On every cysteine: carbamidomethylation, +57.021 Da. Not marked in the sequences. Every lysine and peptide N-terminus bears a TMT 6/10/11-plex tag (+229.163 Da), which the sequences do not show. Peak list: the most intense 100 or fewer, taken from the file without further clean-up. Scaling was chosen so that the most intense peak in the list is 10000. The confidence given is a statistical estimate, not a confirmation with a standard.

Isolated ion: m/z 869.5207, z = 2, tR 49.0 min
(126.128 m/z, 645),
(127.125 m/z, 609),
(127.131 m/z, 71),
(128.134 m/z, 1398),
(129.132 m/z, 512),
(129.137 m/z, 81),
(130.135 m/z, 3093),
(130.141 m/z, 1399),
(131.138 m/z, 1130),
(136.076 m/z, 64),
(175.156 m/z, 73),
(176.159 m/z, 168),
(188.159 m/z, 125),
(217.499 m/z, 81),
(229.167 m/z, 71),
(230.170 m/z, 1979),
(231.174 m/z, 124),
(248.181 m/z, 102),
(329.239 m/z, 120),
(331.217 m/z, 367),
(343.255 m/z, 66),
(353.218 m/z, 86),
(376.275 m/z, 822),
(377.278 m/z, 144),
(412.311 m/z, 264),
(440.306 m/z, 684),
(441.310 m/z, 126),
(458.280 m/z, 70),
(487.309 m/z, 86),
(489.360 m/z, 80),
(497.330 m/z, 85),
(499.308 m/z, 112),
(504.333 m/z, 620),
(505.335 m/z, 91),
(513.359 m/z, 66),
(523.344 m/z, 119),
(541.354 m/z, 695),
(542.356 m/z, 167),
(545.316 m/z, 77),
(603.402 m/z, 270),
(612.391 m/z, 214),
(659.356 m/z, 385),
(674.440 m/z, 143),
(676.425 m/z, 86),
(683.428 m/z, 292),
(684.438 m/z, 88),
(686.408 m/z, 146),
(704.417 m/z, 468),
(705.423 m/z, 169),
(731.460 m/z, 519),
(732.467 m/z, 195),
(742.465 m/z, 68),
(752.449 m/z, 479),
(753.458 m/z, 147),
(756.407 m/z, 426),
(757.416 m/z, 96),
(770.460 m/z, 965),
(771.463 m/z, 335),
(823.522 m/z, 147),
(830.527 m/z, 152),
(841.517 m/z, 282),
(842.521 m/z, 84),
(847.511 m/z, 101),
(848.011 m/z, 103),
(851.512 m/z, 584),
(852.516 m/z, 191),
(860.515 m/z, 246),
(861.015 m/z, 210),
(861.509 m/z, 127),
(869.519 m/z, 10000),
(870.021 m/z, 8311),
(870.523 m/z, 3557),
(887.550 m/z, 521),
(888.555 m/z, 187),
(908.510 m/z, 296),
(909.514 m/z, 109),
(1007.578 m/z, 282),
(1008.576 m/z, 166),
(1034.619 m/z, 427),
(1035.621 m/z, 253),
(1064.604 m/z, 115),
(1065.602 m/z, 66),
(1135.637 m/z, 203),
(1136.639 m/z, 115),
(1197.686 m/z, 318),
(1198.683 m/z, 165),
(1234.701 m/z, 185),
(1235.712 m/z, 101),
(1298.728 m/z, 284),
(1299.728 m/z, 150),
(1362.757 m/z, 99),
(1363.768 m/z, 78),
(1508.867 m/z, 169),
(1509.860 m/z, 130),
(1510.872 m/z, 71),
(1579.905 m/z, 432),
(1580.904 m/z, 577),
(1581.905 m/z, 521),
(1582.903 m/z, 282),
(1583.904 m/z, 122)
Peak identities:
m/z 376.28: y_1
m/z 504.33: y_2
m/z 603.40: y_3
m/z 674.44: y_4
m/z 731.46: y_5
m/z 830.53: y_6
m/z 887.55: y_7
m/z 1034.62: y_8
m/z 1197.69: y_9
m/z 1298.73: y_10
m/z 440.31: b_2
m/z 541.35: b_3
m/z 704.42: b_4
m/z 908.51: b_6
m/z 1007.58: b_7
m/z 1064.60: b_8
m/z 1135.64: b_9
m/z 1234.70: b_10
m/z 1362.76: b_11
m/z 487.31: y_2-NH3
m/z 523.34: b_3-H2O
m/z 686.41: b_4-H2O
m/z 412.31: a_2
m/z 513.36: a_3
m/z 676.43: a_4
m/z 860.52: precursor-H2O++
m/z 869.52: precursor++
m/z 136.08: imm Y
m/z 230.17: whole tag
m/z 126.13: tag reporter
m/z 127.13: tag reporter
m/z 127.13: tag reporter
m/z 128.13: tag reporter
m/z 129.13: tag reporter
m/z 129.14: tag reporter
m/z 130.14: tag reporter
m/z 130.14: tag reporter
m/z 131.14: tag reporter
m/z 231.17: whole tag M+1
m/z 377.28: y_1 M+1
m/z 441.31: b_2 M+1
m/z 505.34: y_2 M+1
m/z 542.36: b_3 M+1
m/z 705.42: b_4 M+1
m/z 732.47: y_5 M+1
m/z 861.02: precursor-H2O++ M+1
m/z 861.51: precursor-H2O++ M+2
m/z 870.02: precursor++ M+1
m/z 870.52: precursor++ M+2
m/z 888.56: y_7 M+1
m/z 909.51: b_6 M+1
m/z 1008.58: b_7 M+1
m/z 1035.62: y_8 M+1
m/z 1065.60: b_8 M+1
m/z 1136.64: b_9 M+1
m/z 1198.68: y_9 M+1
m/z 1235.71: b_10 M+1
m/z 1299.73: y_10 M+1
m/z 1363.77: b_11 M+1
Ranking:
1. PLTYFGVGAVQK [confident, 99%]
Modifications: only the fixed ones | Elemental formula: C77[13C]8H134N16[15N]2O20 | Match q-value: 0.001 | From protein: Alcohol dehydrogenase (DQK91_04400, A0A6P1ZLB7) | Position in protein: 21-32 | Taxon: Oceanidesulfovibrio marinus | Neutral mass: 1737.027 Da

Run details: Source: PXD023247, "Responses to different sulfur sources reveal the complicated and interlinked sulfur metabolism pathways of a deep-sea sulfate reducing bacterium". Organism(s): Oceanidesulfovibrio marinus. Protein cleavage by trypsin. Acquisition details: instrument Q Exactive Plus, fragmentation HCD.